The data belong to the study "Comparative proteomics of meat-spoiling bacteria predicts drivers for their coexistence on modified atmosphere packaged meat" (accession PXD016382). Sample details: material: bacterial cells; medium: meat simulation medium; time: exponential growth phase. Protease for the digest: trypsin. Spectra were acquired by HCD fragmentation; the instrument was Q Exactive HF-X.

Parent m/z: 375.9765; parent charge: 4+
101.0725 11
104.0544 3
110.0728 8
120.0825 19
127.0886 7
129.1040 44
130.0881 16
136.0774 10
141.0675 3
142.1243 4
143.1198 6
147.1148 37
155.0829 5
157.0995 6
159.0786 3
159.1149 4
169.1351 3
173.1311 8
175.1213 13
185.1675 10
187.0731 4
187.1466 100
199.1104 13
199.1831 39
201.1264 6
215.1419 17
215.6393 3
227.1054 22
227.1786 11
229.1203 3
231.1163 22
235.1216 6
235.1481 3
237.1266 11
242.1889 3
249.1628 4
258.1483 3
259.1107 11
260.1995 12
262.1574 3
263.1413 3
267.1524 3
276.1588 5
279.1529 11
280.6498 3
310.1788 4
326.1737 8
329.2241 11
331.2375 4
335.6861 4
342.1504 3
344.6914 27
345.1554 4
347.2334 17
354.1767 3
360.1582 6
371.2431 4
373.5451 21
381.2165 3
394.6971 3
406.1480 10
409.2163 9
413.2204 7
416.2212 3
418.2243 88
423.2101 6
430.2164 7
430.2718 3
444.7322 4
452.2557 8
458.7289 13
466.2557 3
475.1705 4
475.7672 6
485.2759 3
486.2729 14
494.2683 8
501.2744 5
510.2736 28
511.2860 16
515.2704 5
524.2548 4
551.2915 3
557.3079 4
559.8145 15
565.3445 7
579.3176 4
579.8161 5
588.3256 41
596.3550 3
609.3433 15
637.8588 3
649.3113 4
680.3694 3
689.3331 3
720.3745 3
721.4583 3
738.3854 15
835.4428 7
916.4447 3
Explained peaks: 147.1148 y1 +K, 260.1995 y2 +I, 331.2375 y3 +A, 565.3445 y5 +PH, 721.4583 y6 +R, 475.7672 y8^2 +ND, 511.2860 y9^2 +A, 559.8145 y10^2 +P, 373.5451 y10^3, 588.3256 y11^2 +G, 637.8588 y12^2 +V, 227.1786 b2 +II, 452.2557 b13^3, 129.1040 y1-18, 130.0881 y1-17, 242.1889 y2-18, 551.2915 y10-17^2, 579.3176 y11-18^2, 579.8161 y11-17^2, 199.1831 a2, 110.0728 H immonium
Suggested sequence: IIVGPANDRPHAIK (high, 99%)
Mods: none
Formula: C67H113N21O18
Theoretical neutral mass: 1499.8572 Da
Intensity explained: 29%
Bonds covered: 10 of 13
Protein: PTS sugar transporter subunit IIB (C122C_0631, A0A9Q3SWD8)
Position in protein: 104-117
Observed mass: 1499.877 Da
Stretches of unproven order: N7-D8, P10-H11